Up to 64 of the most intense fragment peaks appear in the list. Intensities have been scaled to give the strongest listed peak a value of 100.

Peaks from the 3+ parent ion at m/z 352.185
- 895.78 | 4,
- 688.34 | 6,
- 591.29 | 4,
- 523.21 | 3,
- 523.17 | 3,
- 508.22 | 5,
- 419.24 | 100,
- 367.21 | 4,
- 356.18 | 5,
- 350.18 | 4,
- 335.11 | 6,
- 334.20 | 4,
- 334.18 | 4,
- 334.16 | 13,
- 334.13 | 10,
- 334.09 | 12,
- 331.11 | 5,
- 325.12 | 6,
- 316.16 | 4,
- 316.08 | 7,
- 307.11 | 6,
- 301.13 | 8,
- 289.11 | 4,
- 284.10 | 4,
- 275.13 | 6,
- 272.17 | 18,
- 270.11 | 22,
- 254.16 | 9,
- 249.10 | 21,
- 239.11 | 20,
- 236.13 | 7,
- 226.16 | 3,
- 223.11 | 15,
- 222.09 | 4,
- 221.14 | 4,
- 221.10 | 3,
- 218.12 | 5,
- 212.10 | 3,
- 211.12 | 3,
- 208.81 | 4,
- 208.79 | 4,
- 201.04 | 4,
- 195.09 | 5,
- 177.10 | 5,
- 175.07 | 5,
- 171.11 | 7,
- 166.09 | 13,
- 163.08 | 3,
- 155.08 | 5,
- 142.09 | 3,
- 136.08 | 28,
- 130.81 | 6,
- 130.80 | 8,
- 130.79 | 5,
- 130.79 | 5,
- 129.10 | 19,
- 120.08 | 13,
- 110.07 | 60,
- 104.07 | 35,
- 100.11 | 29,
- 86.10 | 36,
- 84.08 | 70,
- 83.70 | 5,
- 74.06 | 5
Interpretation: KTHPGDPRF
Estimated confidence: 0.98
Modified residues: none
Bonds covered: 4 of 8
From protein: DNA polymerase delta subunit 4 (POLD4, Q9HCU8)
Position in protein: 89-97
Taxon: Homo sapiens
Precursor neutral mass: 1053.533 Da
Order not fixed by the main ion series: K1-H3, G5-D6, P7-R8
Peak labels: y3 at 419.24, immonium K-NH3 at 84.08, immonium H at 110.07, internal PGD at 270.11, y1 at 166.09, immonium F at 120.08, y6 at 688.34, immonium T at 74.06, y5 at 591.29, b3-NH3 at 350.18, b3 at 367.21

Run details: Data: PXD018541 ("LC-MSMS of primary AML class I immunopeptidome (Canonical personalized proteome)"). organism=Homo sapiens. The peptides under study were measured in the absence of a protease digestion step. Spectrometer: Q Exactive HF.